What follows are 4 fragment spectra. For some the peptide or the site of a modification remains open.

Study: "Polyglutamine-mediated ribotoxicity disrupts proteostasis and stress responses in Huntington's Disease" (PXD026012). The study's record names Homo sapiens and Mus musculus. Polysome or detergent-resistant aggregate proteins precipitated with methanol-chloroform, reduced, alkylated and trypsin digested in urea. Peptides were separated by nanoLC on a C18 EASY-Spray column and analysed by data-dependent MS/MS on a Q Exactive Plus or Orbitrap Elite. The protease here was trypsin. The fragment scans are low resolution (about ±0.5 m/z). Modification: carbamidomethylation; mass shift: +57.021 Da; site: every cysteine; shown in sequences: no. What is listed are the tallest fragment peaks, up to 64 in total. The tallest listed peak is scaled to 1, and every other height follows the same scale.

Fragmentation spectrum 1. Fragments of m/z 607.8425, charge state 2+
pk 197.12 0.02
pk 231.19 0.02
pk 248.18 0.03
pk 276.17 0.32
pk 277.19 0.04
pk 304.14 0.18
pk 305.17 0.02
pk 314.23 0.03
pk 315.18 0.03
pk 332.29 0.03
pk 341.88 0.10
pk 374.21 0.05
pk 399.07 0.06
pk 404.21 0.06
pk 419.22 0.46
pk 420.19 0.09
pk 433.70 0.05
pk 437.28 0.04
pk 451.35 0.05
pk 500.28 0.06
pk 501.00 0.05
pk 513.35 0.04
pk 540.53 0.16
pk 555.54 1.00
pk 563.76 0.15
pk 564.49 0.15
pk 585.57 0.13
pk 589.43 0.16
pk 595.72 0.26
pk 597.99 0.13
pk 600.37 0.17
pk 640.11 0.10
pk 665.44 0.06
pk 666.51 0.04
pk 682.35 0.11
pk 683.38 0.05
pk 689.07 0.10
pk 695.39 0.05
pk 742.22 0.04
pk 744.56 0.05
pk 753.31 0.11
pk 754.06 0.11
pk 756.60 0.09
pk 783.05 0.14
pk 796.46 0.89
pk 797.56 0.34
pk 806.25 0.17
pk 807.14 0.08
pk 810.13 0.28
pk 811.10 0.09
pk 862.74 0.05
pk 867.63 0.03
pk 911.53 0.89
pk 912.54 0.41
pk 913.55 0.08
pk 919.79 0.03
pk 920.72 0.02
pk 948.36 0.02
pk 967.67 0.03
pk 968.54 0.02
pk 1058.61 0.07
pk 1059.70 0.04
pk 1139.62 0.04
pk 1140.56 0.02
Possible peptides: none found

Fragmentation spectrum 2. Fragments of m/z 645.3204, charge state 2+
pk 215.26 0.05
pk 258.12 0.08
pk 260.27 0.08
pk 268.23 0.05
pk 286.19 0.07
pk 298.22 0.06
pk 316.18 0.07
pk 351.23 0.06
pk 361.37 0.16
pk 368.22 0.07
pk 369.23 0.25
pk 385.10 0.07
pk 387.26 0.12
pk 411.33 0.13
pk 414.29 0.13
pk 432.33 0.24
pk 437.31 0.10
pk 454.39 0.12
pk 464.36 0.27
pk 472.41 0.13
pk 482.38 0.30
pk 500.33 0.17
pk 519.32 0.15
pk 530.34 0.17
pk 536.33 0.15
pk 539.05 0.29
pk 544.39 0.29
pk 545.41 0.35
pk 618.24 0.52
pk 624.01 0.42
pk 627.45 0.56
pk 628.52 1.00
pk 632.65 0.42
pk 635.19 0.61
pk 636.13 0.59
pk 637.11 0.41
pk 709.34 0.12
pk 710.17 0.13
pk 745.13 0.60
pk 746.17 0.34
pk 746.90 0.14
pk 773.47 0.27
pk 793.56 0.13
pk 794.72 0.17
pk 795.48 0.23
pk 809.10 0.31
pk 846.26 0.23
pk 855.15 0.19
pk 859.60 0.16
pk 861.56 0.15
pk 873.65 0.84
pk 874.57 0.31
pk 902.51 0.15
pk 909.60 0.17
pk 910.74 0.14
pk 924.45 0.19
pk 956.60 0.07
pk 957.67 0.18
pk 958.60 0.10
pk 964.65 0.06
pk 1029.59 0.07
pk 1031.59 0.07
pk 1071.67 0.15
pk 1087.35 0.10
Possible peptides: unidentified

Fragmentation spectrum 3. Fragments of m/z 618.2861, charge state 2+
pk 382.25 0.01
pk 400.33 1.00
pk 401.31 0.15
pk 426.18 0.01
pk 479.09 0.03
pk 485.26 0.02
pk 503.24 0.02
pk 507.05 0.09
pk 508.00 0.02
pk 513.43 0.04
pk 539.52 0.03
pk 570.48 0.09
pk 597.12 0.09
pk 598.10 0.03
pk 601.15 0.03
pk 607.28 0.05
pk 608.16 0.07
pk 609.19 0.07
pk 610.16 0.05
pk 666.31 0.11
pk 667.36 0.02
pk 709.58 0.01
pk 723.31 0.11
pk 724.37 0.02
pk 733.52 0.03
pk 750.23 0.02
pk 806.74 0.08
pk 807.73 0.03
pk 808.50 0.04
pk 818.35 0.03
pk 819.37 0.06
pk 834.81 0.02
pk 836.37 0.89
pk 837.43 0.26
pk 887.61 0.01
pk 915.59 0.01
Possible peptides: unknown

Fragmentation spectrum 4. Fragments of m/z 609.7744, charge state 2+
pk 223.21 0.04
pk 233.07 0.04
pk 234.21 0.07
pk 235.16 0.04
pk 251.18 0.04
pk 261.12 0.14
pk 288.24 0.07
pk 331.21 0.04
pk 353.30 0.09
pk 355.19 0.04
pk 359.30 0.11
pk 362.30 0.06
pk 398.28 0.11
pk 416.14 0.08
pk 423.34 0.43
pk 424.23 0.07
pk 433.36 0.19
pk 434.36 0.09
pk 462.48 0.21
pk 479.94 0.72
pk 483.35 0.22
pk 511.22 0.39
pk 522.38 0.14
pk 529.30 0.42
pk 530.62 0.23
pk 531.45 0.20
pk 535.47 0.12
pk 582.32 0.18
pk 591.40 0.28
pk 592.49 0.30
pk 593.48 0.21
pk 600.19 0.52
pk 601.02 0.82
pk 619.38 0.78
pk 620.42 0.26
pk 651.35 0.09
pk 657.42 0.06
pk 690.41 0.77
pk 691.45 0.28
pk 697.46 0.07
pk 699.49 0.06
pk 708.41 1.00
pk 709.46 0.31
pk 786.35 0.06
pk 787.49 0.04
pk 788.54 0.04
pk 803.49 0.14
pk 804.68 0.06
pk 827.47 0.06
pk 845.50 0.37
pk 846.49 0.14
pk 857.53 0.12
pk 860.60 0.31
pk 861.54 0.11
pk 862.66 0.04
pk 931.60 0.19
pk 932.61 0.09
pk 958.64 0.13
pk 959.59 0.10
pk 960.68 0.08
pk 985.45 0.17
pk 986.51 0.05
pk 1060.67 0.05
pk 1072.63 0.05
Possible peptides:
#1 SNEMEVHASSK (low)
Peaks accounted for:
y2	234.21
b3	331.21
b4	462.48
y5	529.30
b5	591.40
prec-H2O++	601.02
b6	690.41
b6 M+1	691.45
b7	827.47
b9	985.45
b9 M+1	986.51
b10	1072.63